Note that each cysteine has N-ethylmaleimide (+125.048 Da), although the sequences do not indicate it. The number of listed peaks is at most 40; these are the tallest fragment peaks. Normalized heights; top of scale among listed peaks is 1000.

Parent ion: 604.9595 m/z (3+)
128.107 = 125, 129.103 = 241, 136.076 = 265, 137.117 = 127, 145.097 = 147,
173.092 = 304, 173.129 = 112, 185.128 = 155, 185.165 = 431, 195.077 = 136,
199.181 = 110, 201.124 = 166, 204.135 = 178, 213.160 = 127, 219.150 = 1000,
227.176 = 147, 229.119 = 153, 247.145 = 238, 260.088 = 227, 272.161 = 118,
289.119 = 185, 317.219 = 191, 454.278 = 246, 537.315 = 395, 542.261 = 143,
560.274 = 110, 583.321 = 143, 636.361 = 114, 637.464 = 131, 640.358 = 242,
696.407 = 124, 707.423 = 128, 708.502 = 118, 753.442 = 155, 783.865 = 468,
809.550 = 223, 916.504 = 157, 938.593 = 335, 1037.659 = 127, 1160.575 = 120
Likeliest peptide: FVSGDFDEYLWHLGK - very high
Modifications: none
Monoisotopic mass: 1811.8519 Da
Precursor error: +2.6 ppm
Intensity explained: 45%
Backbone bonds with an ion: 8 of 14
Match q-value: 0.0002
Source protein: OTU domain-containing protein CG3251 (CG3251, Q9VR20)
Position in protein: 77-91
Protein's organism: Drosophila melanogaster
Fragment assignments: 129.103 = y1-H2O; 136.076 = Y immonium; 204.135 = y2; 219.150 = a2; 247.145 = b2; 260.088 = internal SGD; 317.219 = y3; 454.278 = y4; 640.358 = y5; 753.442 = y6; 783.865 = y13++; 916.504 = y7; 1160.575 = y9

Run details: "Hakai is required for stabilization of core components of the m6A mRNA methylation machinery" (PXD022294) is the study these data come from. Taxon: Drosophila melanogaster. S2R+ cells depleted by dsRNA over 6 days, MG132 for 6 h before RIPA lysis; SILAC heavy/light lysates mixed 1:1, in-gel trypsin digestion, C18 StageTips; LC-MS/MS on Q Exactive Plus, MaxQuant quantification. Sample conditions: strain: S2R+; material: cells; silac mix: Hakai knockdown (heavy) vs lacZ control knockdown (light), forward. The digest was prepared with trypsin. Instrument = Q Exactive Plus; fragmentation = HCD.